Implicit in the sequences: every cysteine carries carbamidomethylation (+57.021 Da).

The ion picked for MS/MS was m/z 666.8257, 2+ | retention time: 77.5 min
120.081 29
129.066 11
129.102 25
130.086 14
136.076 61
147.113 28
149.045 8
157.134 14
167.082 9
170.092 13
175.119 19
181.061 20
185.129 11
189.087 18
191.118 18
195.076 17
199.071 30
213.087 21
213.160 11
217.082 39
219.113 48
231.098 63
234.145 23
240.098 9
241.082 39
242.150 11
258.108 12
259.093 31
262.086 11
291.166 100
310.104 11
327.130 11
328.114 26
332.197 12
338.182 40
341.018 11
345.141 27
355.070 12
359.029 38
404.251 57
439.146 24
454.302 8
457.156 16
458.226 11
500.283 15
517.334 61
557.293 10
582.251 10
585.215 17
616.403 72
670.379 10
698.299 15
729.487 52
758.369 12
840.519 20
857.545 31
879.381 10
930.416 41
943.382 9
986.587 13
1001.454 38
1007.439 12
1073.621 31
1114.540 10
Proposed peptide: FALAGDEEPEVR, 99%
Modifications: none
Monoisotopic mass: 1331.6357 Da
Mass error: +0.8 ppm
Backbone bonds with an ion: 6 of 11
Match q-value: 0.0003
Neutral mass: 1331.637 Da
Ions assigned: y1 +R at 175.119; y4 +PEV at 500.283; y6 +EE at 758.369; y9 +AGD at 1001.454; y10 +L at 1114.540; b2 +FA at 219.113; b3 +L at 332.197; b9 at 930.416; a2 at 191.118; imm(F) at 120.081

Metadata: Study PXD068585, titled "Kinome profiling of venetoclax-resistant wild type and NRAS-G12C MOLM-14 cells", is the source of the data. In terms of species, the sample is from Homo sapiens. Experimental condition: strain: MOLM-14; material: cells; genotype: NRAS G12C; extract: multiplexed kinase inhibitor bead enrichment. The peptides result from digestion with trypsin. For these measurements the instrument was Q Exactive HF and fragmentation was done by HCD.